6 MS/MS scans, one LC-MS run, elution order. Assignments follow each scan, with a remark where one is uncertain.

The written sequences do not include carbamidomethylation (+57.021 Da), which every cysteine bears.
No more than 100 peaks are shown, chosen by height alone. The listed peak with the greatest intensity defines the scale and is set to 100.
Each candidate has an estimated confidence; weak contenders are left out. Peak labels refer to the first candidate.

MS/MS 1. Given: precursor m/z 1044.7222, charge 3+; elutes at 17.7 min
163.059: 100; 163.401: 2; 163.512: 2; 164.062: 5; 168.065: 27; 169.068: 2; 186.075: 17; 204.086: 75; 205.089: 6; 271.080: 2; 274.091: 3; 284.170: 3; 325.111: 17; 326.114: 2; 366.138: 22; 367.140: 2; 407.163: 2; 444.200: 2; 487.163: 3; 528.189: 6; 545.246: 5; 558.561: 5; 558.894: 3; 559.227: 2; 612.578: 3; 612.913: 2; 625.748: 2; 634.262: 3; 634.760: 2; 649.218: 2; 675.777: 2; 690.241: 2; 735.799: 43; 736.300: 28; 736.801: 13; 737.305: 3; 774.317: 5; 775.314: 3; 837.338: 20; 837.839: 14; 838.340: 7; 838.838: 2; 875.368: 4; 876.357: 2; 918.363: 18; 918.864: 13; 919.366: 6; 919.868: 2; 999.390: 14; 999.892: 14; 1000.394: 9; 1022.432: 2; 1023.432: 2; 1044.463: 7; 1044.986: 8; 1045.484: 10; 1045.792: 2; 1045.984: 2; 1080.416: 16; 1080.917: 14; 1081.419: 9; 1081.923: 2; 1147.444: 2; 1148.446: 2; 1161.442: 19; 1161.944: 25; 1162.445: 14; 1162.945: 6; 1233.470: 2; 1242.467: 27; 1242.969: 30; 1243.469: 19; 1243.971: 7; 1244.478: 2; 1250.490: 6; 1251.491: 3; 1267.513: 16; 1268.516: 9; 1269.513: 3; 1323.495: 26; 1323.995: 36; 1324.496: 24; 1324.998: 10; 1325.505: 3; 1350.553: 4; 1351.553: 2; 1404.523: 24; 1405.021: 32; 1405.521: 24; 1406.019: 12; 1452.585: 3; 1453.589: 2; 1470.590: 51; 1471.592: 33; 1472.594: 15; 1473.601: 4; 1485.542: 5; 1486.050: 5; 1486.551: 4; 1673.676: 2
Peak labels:
* 284.170 = y2
* 444.200 = y3
* 545.246 = y4
* 774.317 = y7
* 875.368 = y8
* 1022.432 = y9
* 168.065 = ox HexNAc-2H2O
* 186.075 = ox HexNAc-H2O
* 204.086 = ox HexNAc
* 366.138 = ox HexHexNAc
* 528.189 = ox Hex2HexNAc
* 558.561 = Y2+++
* 612.578 = Y3+++
* 634.262 = Y0++
* 735.799 = Y1++
* 837.338 = Y2++
* 918.363 = Y3++
* 999.390 = Y4++
* 1080.416 = Y5++
* 1267.513 = Y0
* 1470.590 = Y1
* 1673.676 = Y2
* 169.068 = ox HexNAc-2H2O M+1
* 205.089 = ox HexNAc M+1
* 367.140 = ox HexHexNAc M+1
* 558.894 = Y2+++ M+1
* 559.227 = Y2+++ M+2
* 612.913 = Y3+++ M+1
* 634.760 = Y0++ M+1
* 736.300 = Y1++ M+1
* 736.801 = Y1++ M+2
* 737.305 = Y1++ M+3
* 775.314 = y7 M+1
* 837.839 = Y2++ M+1
* 838.340 = Y2++ M+2
* 838.838 = Y2++ M+3
* 918.864 = Y3++ M+1
* 919.366 = Y3++ M+2
* 919.868 = Y3++ M+3
* 999.892 = Y4++ M+1
* 1000.394 = Y4++ M+2
* 1023.432 = y9 M+1
* 1080.917 = Y5++ M+1
* 1081.419 = Y5++ M+2
* 1081.923 = Y5++ M+3
* 1268.516 = Y0 M+1
* 1269.513 = Y0 M+2
* 1471.592 = Y1 M+1
* 1472.594 = Y1 M+2
* 1473.601 = Y1 M+3
Likeliest peptide: MNFTGGDTCHK with an N-glycan of about 1865 Da, composition not settled 90%

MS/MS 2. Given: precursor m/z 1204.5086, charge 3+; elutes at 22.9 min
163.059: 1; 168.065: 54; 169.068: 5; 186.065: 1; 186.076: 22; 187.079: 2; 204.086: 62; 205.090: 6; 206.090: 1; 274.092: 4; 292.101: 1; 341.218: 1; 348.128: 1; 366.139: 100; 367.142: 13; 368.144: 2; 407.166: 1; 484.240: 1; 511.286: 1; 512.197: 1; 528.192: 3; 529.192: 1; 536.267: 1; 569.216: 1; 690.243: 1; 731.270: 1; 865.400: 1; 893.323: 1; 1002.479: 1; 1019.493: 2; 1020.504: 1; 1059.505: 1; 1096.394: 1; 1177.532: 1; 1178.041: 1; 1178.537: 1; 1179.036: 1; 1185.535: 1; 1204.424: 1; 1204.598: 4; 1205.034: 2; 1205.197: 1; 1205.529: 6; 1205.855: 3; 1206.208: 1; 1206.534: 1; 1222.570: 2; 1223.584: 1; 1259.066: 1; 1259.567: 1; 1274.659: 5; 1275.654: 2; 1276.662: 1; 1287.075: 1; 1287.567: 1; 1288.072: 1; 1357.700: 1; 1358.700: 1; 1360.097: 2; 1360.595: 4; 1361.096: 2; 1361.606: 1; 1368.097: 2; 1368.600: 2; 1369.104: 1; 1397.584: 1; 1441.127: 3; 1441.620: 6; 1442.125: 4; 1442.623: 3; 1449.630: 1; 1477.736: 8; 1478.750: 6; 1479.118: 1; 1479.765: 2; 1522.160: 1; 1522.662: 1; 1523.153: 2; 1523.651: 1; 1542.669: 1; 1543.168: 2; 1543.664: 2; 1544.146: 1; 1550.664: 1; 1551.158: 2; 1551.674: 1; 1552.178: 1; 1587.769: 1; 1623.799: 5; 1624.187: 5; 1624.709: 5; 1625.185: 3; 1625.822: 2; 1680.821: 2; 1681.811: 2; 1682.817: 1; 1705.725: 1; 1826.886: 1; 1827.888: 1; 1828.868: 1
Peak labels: nothing assigned
Likeliest peptide: not identified

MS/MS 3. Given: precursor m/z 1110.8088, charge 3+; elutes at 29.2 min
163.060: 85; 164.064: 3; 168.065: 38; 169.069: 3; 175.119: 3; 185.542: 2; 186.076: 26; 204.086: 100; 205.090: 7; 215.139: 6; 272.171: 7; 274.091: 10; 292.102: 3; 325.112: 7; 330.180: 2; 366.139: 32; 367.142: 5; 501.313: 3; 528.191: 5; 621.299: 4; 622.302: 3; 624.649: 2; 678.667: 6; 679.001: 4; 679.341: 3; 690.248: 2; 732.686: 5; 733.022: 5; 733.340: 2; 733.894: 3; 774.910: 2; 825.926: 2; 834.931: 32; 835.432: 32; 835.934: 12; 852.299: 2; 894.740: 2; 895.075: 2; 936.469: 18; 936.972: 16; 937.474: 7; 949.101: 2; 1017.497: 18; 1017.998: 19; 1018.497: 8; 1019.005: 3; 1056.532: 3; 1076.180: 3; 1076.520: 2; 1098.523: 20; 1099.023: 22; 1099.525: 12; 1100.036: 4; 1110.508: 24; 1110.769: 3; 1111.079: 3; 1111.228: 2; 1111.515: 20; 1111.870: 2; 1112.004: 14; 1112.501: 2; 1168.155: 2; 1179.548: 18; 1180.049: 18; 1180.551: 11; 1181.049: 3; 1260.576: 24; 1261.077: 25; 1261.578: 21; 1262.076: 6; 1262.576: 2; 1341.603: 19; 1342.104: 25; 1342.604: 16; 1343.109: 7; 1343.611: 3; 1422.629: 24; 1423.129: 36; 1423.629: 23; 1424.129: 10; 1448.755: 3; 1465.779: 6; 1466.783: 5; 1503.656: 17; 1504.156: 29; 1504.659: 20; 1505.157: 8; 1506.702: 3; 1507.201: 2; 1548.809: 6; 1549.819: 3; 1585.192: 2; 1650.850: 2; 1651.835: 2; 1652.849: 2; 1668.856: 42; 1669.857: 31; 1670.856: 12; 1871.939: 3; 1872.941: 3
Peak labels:
* 175.119 = y1
* 272.171 = y2
* 501.313 = y4
* 330.180 = b3-H2O
* 168.065 = ox HexNAc-2H2O
* 186.076 = ox HexNAc-H2O
* 204.086 = ox HexNAc
* 366.139 = ox HexHexNAc
* 528.191 = ox Hex2HexNAc
* 624.649 = Y2+++
* 678.667 = Y3+++
* 732.686 = Y4+++
* 834.931 = Y1++
* 936.469 = Y2++
* 1017.497 = Y3++
* 1098.523 = Y4++
* 1179.548 = Y5++
* 1465.779 = Y0
* 1668.856 = Y1
* 1871.939 = Y2
* 169.069 = ox HexNAc-2H2O M+1
* 205.090 = ox HexNAc M+1
* 367.142 = ox HexHexNAc M+1
* 679.001 = Y3+++ M+1
* 679.341 = Y3+++ M+2
* 733.022 = Y4+++ M+1
* 835.432 = Y1++ M+1
* 835.934 = Y1++ M+2
* 936.972 = Y2++ M+1
* 937.474 = Y2++ M+2
* 1017.998 = Y3++ M+1
* 1018.497 = Y3++ M+2
* 1019.005 = Y3++ M+3
* 1099.023 = Y4++ M+1
* 1099.525 = Y4++ M+2
* 1100.036 = Y4++ M+3
* 1180.049 = Y5++ M+1
* 1180.551 = Y5++ M+2
* 1181.049 = Y5++ M+3
* 1466.783 = Y0 M+1
* 1669.857 = Y1 M+1
* 1670.856 = Y1 M+2
* 1872.941 = Y2 M+1
Likeliest peptide: VTFFNLNETKPR carrying about 1865 Da of N-glycan of unsettled composition 90%

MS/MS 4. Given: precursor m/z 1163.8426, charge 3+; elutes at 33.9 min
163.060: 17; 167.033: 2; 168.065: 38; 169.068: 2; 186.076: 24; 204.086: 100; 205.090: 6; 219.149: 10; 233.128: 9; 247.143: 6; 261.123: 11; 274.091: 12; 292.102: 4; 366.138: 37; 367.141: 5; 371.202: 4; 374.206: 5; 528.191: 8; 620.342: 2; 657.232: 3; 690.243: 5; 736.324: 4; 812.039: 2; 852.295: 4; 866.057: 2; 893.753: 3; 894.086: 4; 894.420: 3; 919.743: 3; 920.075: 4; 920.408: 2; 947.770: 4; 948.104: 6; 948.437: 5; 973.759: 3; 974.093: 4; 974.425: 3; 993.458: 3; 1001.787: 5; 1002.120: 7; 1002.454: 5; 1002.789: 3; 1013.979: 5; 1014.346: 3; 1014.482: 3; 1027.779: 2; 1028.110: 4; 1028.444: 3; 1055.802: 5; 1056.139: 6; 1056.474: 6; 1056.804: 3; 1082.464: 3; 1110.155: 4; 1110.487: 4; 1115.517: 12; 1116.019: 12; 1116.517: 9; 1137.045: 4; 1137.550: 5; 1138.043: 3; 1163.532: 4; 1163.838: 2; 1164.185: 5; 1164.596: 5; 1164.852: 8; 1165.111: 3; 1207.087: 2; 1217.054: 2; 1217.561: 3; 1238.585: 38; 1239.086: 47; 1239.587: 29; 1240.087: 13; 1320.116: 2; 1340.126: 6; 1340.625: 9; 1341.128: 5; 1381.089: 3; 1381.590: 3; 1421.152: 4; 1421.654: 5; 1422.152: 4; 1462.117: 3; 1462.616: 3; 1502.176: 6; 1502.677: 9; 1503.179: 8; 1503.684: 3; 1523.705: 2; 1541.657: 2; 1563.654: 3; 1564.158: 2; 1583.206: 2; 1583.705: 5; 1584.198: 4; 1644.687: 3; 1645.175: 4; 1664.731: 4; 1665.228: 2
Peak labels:
* 371.202 = y3
* 736.324 = y6
* 993.458 = y9
* 1013.979 = y18++
* 247.143 = b2
* 620.342 = b5
* 219.149 = a2
* 168.065 = ox HexNAc-2H2O
* 186.076 = ox HexNAc-H2O
* 204.086 = ox HexNAc
* 366.138 = ox HexHexNAc
* 528.191 = ox Hex2HexNAc
* 893.753 = Y2+++
* 947.770 = Y3+++
* 1001.787 = Y4+++
* 1055.802 = Y5+++
* 1137.045 = Y0++
* 1238.585 = Y1++
* 1340.126 = Y2++
* 1421.152 = Y3++
* 1502.176 = Y4++
* 1583.206 = Y5++
* 1163.838 = prec+++
* 233.128 = PY-CO internal
* 261.123 = PY internal
* 374.206 = PYI internal
* 169.068 = ox HexNAc-2H2O M+1
* 205.090 = ox HexNAc M+1
* 367.141 = ox HexHexNAc M+1
* 894.086 = Y2+++ M+1
* 894.420 = Y2+++ M+2
* 948.104 = Y3+++ M+1
* 948.437 = Y3+++ M+2
* 1002.120 = Y4+++ M+1
* 1002.454 = Y4+++ M+2
* 1002.789 = Y4+++ M+3
* 1014.482 = y18++ M+1
* 1056.139 = Y5+++ M+1
* 1056.474 = Y5+++ M+2
* 1056.804 = Y5+++ M+3
* 1137.550 = Y0++ M+1
* 1138.043 = Y0++ M+2
* 1239.086 = Y1++ M+1
* 1239.587 = Y1++ M+2
* 1240.087 = Y1++ M+3
* 1340.625 = Y2++ M+1
* 1341.128 = Y2++ M+2
* 1421.654 = Y3++ M+1
* 1422.152 = Y3++ M+2
* 1502.677 = Y4++ M+1
* 1503.179 = Y4++ M+2
* 1503.684 = Y4++ M+3
* 1583.705 = Y5++ M+1
* 1584.198 = Y5++ M+2
Likeliest peptide: VFPYISVM[+15.9949]VNNGSLSYDHSK carrying about 1216 Da of N-glycan of unsettled composition 90%

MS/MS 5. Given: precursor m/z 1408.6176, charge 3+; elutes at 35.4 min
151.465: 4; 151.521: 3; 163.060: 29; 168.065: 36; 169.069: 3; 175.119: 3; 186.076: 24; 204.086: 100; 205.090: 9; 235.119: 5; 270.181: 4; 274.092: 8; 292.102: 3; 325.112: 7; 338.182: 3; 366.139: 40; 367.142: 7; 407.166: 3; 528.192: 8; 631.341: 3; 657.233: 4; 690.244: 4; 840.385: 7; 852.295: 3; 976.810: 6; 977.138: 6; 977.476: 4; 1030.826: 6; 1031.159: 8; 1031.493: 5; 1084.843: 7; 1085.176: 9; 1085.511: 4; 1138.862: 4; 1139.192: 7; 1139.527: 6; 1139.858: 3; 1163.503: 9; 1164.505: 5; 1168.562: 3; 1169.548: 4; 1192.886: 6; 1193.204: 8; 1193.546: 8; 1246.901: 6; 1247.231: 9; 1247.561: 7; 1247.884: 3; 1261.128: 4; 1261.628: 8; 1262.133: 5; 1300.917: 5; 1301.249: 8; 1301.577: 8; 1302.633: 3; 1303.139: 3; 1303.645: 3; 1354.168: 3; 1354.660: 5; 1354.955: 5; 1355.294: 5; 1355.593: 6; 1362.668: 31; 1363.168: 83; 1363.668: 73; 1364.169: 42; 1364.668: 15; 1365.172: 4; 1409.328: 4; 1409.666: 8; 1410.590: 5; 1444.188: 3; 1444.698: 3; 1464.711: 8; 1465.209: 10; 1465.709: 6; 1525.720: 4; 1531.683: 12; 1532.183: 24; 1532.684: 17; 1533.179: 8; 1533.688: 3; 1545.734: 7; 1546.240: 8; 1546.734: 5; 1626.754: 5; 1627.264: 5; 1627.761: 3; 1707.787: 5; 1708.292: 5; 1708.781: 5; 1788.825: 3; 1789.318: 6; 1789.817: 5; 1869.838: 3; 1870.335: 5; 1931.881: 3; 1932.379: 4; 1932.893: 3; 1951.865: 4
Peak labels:
* 175.119 = y1
* 338.182 = y2
* 840.385 = y7
* 1168.562 = y10
* 270.181 = b3
* 168.065 = ox HexNAc-2H2O
* 186.076 = ox HexNAc-H2O
* 204.086 = ox HexNAc
* 366.139 = ox HexHexNAc
* 528.192 = ox Hex2HexNAc
* 1261.128 = Y0++
* 1362.668 = Y1++
* 235.119 = PH internal
* 169.069 = ox HexNAc-2H2O M+1
* 205.090 = ox HexNAc M+1
* 367.142 = ox HexHexNAc M+1
* 1261.628 = Y0++ M+1
* 1262.133 = Y0++ M+2
* 1363.168 = Y1++ M+1
* 1363.668 = Y1++ M+2
* 1364.169 = Y1++ M+3
Likeliest peptide: GLVMNYPHITNLTNLGQSTEYR, glycosylated (about 1703 Da of glycan, composition uncertain) 90%

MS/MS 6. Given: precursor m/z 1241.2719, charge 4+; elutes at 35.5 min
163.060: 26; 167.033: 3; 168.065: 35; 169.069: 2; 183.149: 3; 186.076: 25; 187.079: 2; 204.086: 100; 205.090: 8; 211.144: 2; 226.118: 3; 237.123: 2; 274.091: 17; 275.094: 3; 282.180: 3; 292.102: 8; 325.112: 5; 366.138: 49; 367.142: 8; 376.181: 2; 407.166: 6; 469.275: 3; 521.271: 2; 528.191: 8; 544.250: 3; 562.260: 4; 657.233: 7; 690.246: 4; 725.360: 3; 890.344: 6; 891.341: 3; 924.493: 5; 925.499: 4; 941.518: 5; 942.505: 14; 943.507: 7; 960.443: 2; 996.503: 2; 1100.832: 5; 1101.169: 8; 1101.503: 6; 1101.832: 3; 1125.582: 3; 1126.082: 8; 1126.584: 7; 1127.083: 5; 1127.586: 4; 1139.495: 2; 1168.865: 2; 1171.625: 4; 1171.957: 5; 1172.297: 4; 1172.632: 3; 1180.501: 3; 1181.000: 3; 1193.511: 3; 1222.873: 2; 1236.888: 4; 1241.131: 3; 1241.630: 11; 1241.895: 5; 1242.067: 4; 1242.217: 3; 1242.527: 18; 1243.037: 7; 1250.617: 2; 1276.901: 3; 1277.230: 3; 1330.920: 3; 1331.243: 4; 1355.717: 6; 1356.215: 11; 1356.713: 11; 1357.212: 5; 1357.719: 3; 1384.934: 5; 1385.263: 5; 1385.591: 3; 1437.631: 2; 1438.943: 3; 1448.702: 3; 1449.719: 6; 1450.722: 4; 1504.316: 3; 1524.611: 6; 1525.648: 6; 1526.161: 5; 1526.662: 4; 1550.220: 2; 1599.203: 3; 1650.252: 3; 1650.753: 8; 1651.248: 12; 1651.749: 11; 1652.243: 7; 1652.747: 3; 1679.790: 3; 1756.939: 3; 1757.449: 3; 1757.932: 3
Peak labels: nothing assigned
Likeliest peptide: unknown

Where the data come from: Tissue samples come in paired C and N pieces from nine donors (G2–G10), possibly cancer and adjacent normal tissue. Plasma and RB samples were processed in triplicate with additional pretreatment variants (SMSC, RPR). Protein digestion was performed with trypsin. Tandem mass spectra were obtained by HCD.